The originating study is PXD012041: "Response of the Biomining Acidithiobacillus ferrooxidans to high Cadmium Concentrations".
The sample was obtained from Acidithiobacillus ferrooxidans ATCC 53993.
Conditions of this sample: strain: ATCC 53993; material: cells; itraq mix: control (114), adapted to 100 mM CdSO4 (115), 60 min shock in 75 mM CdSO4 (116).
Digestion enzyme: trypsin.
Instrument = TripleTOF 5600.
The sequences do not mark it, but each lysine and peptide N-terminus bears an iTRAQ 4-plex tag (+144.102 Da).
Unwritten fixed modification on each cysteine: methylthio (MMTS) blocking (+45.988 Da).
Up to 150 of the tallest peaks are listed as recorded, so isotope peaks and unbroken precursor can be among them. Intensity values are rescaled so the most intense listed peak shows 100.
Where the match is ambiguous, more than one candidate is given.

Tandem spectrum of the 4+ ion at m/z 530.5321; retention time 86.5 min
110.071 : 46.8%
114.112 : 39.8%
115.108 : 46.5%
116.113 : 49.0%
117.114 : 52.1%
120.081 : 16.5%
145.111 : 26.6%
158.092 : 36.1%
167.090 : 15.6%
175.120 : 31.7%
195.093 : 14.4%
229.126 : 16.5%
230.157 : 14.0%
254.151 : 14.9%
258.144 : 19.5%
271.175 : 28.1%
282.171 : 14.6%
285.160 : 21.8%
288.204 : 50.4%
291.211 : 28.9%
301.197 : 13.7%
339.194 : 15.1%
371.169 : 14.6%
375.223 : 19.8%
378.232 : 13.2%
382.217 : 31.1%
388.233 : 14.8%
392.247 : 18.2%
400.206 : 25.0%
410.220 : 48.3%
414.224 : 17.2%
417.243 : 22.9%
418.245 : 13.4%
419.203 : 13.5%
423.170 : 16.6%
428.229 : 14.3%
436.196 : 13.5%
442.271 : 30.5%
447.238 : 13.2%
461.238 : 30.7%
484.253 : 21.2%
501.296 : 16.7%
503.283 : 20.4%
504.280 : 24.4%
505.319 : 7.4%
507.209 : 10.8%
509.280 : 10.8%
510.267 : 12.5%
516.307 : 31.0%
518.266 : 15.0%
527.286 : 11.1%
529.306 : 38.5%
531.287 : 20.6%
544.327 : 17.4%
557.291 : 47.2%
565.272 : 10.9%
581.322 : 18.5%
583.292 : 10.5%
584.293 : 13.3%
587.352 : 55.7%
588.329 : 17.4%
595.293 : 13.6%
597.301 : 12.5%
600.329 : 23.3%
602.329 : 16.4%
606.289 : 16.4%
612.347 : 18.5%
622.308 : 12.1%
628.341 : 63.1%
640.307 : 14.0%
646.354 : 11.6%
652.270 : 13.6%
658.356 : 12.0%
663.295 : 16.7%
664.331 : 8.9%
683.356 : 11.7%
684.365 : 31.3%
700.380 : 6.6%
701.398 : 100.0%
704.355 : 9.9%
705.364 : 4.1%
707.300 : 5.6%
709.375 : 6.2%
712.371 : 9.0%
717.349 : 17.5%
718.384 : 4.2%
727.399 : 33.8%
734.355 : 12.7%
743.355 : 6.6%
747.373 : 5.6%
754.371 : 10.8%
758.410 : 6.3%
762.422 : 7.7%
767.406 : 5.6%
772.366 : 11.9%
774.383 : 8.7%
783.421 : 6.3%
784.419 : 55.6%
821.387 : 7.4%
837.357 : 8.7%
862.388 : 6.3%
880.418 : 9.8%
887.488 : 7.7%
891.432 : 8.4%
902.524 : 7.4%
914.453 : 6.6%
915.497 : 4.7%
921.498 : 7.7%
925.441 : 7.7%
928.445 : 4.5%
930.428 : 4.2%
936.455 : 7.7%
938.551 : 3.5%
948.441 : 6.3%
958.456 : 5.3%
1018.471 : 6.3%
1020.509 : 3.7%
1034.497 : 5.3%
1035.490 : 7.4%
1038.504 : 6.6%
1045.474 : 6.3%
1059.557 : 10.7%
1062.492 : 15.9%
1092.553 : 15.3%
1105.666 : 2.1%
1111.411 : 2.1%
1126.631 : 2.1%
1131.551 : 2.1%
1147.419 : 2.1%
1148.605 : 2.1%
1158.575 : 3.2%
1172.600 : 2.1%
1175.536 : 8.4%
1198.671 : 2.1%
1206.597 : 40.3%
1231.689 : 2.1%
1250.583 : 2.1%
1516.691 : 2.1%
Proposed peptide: HGAFAVGHNGNLVNAVELR
Confidence in the match: very high, 99%
Mods: only the fixed ones
Formula: C90[13C]3H147N30[15N]O26
Mass error: -10.0 ppm
Backbone bonds with an ion: 17 of 18
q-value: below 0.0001
Species: Acidithiobacillus ferrooxidans
Assignments:
- immonium H, 110.071
- tag reporter, 114.112
- tag reporter, 115.108
- tag reporter, 116.113
- tag reporter, 117.114
- immonium F, 120.081
- whole tag, 145.111
- y1-NH3, 158.092
- y1, 175.120
- y2-NH3, 271.175
- b1, 282.171
- y2, 288.204
- b2, 339.194
- b3, 410.220
- y3, 417.243
- y3 isotope, 418.245
- b8(2+), 461.238
- y4, 516.307
- b9(2+), 518.266
- b4, 557.291
- y5, 587.352
- b11-NH3(2+), 595.293
- b5, 628.341
- y6-NH3, 684.365
- y6, 701.398
- b6, 727.399
- b7, 784.419
- b8, 921.498
- b10, 1092.553
- y11, 1198.671
- b11, 1206.597